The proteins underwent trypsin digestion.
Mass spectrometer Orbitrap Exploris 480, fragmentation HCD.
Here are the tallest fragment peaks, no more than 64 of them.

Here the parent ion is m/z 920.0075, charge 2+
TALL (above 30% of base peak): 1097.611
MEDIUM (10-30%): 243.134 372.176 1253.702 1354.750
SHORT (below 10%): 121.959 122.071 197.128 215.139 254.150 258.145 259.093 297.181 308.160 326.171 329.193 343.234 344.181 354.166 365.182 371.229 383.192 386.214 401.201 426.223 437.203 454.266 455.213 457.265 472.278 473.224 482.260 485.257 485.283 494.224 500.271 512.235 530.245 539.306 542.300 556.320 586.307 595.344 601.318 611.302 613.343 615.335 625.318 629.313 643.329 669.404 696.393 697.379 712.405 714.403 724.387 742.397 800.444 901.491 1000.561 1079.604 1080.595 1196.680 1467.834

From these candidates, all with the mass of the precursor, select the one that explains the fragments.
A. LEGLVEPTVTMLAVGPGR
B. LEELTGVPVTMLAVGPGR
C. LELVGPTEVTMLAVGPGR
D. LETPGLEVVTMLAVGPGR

Best fit: B

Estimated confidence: almost certain
Ion assignments: int. VP (197.128), a2 (215.139), b2 (243.134), int. GVP (254.150), int. TGV (258.145), int. EE (259.093), y3 (329.193), a3 (344.181), b3-H2O (354.166), int. LTGV (371.229), b3 (372.176), y4 (386.214), int. ELTG (401.201), a4 (457.265), int. EELT (473.224), b4 (485.257), y5 (485.283), int. PVTML (542.300), y6 (556.320), b5 (586.307), a6 (615.335), b6-H2O (625.318), b6 (643.329), y7 (669.404), a7 (714.403), b7-H2O (724.387), b7 (742.397), y8 (800.444), y9 (901.491), y10 (1000.561), y11-H2O (1079.604), y11-NH3 (1080.595), y11 (1097.611), y12 (1196.680), y13 (1253.702), y15 (1467.834)